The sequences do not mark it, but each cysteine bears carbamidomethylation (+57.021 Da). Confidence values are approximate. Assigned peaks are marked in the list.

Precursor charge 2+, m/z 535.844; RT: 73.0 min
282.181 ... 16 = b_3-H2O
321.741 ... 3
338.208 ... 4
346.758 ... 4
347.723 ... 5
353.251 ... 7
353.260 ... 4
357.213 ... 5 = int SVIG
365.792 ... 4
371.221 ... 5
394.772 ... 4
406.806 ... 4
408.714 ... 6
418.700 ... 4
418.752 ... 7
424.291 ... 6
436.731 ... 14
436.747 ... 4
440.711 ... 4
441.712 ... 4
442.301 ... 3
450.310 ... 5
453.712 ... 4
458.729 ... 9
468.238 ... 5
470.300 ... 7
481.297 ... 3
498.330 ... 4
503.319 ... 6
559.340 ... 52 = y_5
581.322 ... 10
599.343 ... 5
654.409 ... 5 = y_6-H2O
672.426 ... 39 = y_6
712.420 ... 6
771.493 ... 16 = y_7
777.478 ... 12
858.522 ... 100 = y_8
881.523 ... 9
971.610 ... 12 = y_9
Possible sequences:
- VLSVIGLELK | very strong, 99%
Theoretical neutral mass: 1069.6747 Da
Intensity explained: 57%

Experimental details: Sample origin: Bos taurus. Sample details: material: pool of 4 embryos; time: 8-12 cell stage. Proteins were proteolysed with trypsin. Instrument for these spectra: timsTOF.